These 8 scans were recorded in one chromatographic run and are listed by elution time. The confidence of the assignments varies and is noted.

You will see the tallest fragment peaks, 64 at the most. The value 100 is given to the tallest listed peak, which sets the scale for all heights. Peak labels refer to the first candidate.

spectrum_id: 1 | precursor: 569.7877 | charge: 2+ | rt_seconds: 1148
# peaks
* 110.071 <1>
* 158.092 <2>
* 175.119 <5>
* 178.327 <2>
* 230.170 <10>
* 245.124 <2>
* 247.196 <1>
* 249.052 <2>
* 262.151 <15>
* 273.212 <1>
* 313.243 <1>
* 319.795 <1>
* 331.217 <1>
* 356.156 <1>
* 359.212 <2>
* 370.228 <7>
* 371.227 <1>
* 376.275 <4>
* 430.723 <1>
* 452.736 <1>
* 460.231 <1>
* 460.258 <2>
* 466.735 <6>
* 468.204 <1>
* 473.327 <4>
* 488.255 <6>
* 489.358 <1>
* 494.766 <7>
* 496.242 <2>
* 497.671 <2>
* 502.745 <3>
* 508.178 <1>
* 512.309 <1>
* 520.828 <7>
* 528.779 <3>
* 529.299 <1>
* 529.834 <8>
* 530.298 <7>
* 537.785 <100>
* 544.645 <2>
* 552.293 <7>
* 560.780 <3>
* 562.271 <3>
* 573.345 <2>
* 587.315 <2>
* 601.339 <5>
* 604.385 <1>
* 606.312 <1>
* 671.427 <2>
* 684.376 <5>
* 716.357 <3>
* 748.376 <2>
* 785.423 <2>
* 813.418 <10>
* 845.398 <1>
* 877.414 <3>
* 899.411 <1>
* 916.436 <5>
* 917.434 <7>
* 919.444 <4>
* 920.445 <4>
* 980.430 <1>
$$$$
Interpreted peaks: y1-NH3 (158.092), y1 (175.119), cleaved tag (230.170), y2-NH3 (245.124), y2 (262.151), a1 (331.217), b1 (359.212), a2 (460.258), b2 (488.255), precursor-CH4SO(2+) (537.785), precursor-H2O(2+) (560.780), a3 (573.345), y5-CH4SO (587.315), b3 (601.339), b4-CH4SO (684.376), y6-CH4SO (716.357), b4 (748.376), b5-CH4SO (813.418), b5 (877.414)
Candidate sequences:
1) [TMT6plex]-EELM[Oxidation]ESR, 0.85
Modifications: a TMT 6/10/11-plex tag on the N-terminus and oxidation on M4 | Theoretical neutral mass: 1137.5539 Da | Share of listed intensity explained: 60% | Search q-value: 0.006 | Residues the ladder does not order: none

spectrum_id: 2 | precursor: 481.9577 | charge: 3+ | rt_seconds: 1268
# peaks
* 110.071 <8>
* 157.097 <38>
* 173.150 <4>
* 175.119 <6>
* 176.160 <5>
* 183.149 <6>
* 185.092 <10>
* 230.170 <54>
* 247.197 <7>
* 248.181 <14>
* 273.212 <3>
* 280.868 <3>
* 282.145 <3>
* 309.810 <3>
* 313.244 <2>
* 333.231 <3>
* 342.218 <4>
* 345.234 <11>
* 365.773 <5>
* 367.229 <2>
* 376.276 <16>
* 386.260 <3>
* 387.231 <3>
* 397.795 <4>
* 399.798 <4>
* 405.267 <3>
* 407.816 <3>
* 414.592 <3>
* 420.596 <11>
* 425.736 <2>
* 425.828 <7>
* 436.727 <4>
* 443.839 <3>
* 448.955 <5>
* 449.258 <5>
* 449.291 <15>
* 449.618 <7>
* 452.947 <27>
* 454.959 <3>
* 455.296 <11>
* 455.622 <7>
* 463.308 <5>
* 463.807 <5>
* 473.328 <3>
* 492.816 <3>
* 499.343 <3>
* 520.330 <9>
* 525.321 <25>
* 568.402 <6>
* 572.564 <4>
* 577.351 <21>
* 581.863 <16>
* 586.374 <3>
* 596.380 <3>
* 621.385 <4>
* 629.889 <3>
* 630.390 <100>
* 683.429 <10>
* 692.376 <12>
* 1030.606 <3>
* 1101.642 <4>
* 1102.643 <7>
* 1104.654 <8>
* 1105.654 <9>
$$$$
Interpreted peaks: -
Candidate sequences: unknown

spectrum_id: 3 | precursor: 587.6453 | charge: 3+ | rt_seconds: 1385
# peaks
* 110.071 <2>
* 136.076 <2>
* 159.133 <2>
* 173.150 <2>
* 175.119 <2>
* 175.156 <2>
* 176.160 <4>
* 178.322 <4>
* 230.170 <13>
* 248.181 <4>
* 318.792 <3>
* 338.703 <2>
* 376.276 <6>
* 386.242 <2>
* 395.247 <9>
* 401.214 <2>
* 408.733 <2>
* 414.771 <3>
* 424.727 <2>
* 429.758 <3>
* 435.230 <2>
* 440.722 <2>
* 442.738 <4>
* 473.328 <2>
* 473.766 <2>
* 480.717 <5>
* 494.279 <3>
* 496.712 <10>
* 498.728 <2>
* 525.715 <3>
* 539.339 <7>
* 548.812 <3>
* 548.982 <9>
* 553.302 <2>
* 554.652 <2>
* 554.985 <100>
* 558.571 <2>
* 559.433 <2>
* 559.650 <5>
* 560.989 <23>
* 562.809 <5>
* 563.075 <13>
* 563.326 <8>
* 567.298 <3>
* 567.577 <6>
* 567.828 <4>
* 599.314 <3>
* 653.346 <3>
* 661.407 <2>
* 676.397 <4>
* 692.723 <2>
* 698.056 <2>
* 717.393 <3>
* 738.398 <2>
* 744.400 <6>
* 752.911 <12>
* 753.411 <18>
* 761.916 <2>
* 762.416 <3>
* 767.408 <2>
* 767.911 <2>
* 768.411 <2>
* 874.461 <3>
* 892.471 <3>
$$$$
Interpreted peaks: imm H (110.071), imm Y (136.076), cleaved tag (230.170), y3(2+) (338.703), y1 (376.276), b3-H3PO4(2+) (386.242), b4-H3PO4(2+) (429.758), b3(2+) (435.230), b5-H3PO4(2+) (494.279), y2 (539.339), precursor-H3PO4(3+) (554.985), b6-H3PO4(2+) (562.809), y3 (676.397), y5-H2O (874.461), y5 (892.471)
Candidate sequences:
1) [TMT6plex]-S[Phospho]K[TMT6plex]DSEHYK[TMT6plex], 0.95
Modifications: a TMT 6/10/11-plex tag on the N-terminus, phosphorylation on S1, a TMT 6/10/11-plex tag on K2 and a TMT 6/10/11-plex tag on K8 | Theoretical neutral mass: 1759.9115 Da | Share of listed intensity explained: 43% | Residues the ladder does not order: S1-D3, S4-E5

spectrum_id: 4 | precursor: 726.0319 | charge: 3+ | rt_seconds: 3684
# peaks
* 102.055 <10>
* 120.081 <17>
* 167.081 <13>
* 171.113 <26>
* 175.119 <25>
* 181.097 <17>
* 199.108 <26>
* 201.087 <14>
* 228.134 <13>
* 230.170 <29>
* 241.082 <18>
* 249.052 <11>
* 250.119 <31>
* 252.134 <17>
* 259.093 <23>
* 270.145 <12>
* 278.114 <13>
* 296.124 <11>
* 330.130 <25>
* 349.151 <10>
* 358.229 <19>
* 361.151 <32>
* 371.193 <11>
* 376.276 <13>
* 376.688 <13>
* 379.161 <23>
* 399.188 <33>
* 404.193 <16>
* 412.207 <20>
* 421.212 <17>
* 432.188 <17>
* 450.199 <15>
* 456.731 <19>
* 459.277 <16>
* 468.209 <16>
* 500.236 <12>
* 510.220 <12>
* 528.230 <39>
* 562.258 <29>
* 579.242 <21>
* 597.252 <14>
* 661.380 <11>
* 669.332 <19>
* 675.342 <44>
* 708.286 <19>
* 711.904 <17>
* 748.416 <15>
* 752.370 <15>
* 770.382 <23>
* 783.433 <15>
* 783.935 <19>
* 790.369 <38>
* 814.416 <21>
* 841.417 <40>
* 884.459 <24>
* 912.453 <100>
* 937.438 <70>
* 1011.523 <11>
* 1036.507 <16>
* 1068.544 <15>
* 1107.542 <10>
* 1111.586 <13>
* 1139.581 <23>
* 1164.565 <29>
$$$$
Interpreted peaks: -
Candidate sequences: no peptide assigned

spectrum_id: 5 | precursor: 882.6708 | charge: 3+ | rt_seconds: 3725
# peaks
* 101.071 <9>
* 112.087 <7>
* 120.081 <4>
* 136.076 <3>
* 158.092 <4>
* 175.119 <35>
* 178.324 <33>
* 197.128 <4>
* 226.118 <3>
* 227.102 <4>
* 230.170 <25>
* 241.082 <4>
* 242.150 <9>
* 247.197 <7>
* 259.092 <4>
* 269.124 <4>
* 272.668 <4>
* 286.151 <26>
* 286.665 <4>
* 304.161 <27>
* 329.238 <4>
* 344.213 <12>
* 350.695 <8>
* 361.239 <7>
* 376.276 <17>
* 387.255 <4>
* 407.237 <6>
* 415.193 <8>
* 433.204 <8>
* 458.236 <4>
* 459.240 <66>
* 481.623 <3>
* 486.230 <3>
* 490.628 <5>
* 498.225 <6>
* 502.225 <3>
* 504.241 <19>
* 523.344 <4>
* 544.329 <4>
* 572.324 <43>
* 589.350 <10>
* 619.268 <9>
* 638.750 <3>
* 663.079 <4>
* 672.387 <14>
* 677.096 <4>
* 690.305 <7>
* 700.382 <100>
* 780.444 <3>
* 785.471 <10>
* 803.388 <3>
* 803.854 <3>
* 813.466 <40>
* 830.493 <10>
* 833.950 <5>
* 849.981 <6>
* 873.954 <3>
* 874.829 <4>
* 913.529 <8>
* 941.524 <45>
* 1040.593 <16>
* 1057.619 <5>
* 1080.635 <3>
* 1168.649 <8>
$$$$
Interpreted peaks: -
Candidate sequences: no reliable match

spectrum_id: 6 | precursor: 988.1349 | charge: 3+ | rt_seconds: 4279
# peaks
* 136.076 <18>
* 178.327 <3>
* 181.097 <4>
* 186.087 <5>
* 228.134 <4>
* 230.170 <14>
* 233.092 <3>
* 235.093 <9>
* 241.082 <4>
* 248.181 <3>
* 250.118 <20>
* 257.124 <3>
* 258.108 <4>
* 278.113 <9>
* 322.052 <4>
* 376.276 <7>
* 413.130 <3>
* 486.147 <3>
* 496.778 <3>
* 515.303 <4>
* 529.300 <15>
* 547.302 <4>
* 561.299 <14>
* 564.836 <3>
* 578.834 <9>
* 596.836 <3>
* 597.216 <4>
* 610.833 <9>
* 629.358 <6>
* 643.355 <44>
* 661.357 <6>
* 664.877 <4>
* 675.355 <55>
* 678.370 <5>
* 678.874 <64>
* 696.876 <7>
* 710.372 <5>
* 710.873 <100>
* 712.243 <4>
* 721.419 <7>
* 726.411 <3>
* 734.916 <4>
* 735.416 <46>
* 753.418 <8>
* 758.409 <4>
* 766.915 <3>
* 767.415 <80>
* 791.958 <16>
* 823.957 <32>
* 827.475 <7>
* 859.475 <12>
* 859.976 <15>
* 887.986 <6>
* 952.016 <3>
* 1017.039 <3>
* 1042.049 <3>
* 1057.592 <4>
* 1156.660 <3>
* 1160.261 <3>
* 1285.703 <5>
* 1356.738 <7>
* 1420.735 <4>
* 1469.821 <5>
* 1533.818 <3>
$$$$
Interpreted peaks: -
Candidate sequences: unknown

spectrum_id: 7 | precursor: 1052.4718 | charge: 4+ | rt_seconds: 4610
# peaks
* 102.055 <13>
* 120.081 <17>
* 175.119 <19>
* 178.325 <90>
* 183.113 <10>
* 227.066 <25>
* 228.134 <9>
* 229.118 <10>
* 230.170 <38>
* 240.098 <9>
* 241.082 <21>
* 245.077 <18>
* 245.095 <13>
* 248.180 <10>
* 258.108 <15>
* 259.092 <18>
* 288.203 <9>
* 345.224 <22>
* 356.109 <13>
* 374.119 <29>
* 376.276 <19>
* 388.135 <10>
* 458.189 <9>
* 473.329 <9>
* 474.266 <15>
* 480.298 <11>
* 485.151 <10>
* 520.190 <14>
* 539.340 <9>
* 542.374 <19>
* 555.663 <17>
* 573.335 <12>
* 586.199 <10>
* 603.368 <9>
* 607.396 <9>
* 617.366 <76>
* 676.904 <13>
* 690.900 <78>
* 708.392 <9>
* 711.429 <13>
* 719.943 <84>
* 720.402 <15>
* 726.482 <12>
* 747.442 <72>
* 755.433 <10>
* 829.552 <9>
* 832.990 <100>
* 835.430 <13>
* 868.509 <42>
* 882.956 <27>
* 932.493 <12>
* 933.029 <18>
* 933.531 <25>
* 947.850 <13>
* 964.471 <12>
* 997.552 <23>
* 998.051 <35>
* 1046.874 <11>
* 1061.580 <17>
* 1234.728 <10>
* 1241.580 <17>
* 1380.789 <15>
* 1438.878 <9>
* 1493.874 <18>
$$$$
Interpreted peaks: -
Candidate sequences: no confident match

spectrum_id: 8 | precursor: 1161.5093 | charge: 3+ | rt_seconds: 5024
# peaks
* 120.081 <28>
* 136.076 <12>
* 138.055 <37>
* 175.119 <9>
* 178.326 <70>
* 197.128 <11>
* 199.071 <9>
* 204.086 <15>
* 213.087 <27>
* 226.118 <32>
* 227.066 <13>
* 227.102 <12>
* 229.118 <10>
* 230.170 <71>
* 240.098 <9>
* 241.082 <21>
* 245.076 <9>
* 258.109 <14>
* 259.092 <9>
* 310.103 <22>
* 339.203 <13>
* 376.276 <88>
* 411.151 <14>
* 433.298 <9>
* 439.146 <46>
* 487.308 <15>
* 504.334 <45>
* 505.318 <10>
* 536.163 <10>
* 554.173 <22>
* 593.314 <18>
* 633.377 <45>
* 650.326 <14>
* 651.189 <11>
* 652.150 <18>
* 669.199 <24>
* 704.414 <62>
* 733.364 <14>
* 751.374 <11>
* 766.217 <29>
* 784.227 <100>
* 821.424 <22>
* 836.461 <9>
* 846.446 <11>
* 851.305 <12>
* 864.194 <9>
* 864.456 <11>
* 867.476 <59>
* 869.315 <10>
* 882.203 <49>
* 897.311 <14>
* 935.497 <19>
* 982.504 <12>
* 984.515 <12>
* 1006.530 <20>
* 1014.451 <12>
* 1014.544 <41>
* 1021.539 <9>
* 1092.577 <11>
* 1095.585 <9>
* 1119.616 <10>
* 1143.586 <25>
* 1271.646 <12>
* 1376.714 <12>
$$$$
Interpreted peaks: imm F (120.081), imm Y (136.076), cleaved tag (230.170), b2-H3PO4 (241.082), int(IPQ) (339.203), y1 (376.276), y2-NH3 (487.308), y2 (504.334), y3 (633.377), int(PQLSSH) (650.326), b5-H3PO4 (652.150), y4 (704.414), y5 (867.476), b7-H3PO4 (882.203), y6 (1014.544), y7 (1143.586), y8 (1271.646)
Candidate sequences:
1) [Acetyl]-S[Phospho]ES[Phospho]EDDDIPQLSSHTLAALQEFYAEQK[TMT6plex], 0.70
2) [Acetyl]-SES[Phospho]EDDDIPQLS[Phospho]SHTLAALQEFYAEQK[TMT6plex], 0.05
3) [Acetyl]-SES[Phospho]EDDDIPQLSS[Phospho]HTLAALQEFYAEQK[TMT6plex], 0.05
Positional isomers that this scan does not fully resolve.

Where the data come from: In terms of species, the sample is from Mus musculus. Recorded for this sample: strain: C57BL/6J; material: quadriceps muscle; extract: TiO2 phosphopeptide enrichment (acetyl-lysine flow-through); sex: male; mixed groups: young, aged, aged + Corylin, pooled reference. Digest: trypsin. Analysis was carried out on Orbitrap Fusion Lumos.